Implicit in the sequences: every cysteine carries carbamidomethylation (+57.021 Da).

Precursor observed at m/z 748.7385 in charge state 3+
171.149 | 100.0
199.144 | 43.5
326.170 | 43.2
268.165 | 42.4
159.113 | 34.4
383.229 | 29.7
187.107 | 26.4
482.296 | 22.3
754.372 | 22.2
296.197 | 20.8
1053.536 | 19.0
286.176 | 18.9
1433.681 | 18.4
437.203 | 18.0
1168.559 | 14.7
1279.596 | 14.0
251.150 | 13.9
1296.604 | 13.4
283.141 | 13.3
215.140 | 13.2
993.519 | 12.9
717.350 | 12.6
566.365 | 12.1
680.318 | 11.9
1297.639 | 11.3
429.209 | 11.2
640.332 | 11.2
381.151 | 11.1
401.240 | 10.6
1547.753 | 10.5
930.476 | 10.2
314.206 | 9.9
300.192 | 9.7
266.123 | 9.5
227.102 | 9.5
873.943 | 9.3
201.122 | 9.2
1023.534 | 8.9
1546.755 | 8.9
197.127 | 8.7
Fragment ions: no ion series assigned
Call: unknown

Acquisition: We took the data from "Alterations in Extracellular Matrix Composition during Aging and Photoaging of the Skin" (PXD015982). Sample: Homo sapiens. Sample details: material: skin, inner arm (sun-protected); extract: cellular fraction (NaCl/CHAPS). Proteins were digested with trypsin. The experiment used LTQ Orbitrap Velos as its mass spectrometer.